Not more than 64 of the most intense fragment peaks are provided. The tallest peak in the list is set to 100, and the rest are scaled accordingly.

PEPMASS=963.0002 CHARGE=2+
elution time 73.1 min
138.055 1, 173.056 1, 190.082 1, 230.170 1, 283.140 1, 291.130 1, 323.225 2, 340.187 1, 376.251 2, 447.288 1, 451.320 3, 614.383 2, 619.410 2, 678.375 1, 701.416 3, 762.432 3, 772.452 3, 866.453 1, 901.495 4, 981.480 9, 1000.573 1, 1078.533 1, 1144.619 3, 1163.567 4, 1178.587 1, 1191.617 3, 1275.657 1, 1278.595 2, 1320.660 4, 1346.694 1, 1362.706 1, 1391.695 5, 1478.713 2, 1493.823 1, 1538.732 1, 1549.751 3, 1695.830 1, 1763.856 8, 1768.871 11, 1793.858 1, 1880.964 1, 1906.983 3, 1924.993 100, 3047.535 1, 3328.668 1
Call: [+304.2071]-AASLDASEEALWTTR
Est. probability: 90%
Modified residues: a TMTpro tag on the N-terminus
Molecular formula: C77[13C]7H134N20[15N]2O29
Monoisotopic mass: 1923.9863 Da
Precursor error: -0.2 ppm
Share of listed intensity explained: 57%
Bonds covered: 6 of 14
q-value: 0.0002
Protein's organism: Rattus norvegicus
Stretches of unproven order: S3-L4, A6-E9, A10-L11, W12-R15
Peak labels:
376.251: b1
447.288: b2
762.432: b5
1163.567: y10
1178.587: b9
1278.595: y11
1362.706: b11
1478.713: y13
1549.751: y14
1924.993: p

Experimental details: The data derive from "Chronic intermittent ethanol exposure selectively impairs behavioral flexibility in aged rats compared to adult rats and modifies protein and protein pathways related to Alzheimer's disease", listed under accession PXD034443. Organism(s): Rattus norvegicus. Conditions of this sample: material: hippocampus; time: young adult (8 weeks old at start); tmt mix: ethanol gavage and water gavage rats; fraction: 17. The peptides result from digestion with trypsin. The mass spectrometer used for acquisition was Q Exactive HF.